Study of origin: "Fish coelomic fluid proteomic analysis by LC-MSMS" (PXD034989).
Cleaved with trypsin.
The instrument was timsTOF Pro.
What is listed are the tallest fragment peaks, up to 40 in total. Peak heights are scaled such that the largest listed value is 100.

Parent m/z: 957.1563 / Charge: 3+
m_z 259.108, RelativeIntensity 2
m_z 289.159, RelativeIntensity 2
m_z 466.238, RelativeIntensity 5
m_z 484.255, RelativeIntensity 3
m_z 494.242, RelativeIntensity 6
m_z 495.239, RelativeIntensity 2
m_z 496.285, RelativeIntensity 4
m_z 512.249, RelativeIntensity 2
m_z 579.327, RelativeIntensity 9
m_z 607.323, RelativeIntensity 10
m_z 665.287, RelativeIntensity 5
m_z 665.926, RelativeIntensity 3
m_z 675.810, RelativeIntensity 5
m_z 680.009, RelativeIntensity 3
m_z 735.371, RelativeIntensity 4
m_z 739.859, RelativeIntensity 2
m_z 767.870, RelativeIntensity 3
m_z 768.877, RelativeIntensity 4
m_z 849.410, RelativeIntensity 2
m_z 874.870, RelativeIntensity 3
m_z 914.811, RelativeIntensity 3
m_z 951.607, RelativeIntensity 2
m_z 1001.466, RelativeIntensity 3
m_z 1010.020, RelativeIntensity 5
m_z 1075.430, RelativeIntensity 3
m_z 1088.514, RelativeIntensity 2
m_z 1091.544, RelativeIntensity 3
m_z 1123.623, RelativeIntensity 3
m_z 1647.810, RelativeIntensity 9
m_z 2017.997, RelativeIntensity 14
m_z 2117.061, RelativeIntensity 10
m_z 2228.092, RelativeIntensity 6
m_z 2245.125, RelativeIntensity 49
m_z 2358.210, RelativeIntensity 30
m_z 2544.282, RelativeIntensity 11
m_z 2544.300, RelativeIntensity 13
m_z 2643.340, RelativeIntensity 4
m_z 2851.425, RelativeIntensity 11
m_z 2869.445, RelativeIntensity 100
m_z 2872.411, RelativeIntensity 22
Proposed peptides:
1. EPVWIQVGEALLGKPVSC(cam)QLETEMR (0.90)
Mods: carbamidomethylation on C18 | Formula: C126H205N33O39S2 | Precursor mass error: -1.5 ppm | Share of listed intensity explained: 71% | Cleavages seen: 9 of 24 | Source protein: Complement C4-B isoform X1 (c4b, A0A6P6R371) | Observed mass: 2868.447 Da | Stretches of unproven order: E1-P2, G8-L11, G13-L20, E21-R25
Ions assigned: 2869.445 [precursor]; 2245.125 [y20]; 2358.210 [y21]; 2017.997 [y18]; 2544.300 [y22]; 607.323 [b5-H2O]; 2117.061 [y19]; 1647.810 [y14]; 494.242 [b4-H2O]; 2228.092 [y20-NH3]; 665.287 [y5]; 735.371 [b6-H2O]; 2643.340 [y23]; 484.255 [a4]; 1091.544 [b10-H2O]; 767.870 [y13²⁺]; 512.249 [b4]